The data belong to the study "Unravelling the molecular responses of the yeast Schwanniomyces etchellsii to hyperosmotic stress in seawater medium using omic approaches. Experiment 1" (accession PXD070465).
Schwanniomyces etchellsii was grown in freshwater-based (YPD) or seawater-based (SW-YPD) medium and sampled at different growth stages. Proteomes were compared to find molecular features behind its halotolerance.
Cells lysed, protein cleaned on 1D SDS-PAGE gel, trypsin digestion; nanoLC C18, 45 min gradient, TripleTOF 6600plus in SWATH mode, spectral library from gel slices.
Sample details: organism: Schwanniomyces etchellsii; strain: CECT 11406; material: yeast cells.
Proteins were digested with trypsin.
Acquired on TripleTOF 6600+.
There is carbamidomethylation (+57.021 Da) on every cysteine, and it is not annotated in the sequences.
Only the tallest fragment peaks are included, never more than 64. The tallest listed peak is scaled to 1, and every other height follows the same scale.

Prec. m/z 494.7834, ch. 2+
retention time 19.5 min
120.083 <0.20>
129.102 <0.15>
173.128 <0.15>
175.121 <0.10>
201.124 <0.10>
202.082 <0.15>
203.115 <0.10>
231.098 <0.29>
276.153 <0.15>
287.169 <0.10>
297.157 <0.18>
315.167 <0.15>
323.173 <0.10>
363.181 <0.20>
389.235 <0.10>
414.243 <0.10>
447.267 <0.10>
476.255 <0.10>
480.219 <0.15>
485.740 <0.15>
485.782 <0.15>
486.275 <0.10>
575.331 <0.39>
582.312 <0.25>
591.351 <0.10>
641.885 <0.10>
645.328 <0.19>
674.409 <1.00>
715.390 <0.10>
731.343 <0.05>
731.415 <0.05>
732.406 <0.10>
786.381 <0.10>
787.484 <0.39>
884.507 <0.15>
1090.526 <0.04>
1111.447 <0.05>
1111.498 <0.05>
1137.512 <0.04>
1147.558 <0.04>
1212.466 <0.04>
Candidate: NSIVVIGMR (0.99)
Modified residues: none
Monoisotopic mass: 987.5535 Da
Precursor mass error: -1.3 ppm
Backbone bonds with an ion: 6 of 8
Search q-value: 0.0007
Precursor neutral mass: 987.552 Da
Labelled peaks:
* 674.409 = y6
* 575.331 = y5
* 787.484 = y7
* 363.181 = y3
* 297.157 = b3-18
* 485.782 = precursor-18(2+)
* 173.128 = int. SI-28
* 202.082 = b2
* 315.167 = b3
* 175.121 = y1
* 201.124 = int. SI
* 287.169 = a3
* 476.255 = y4
* 486.275 = precursor-17(2+)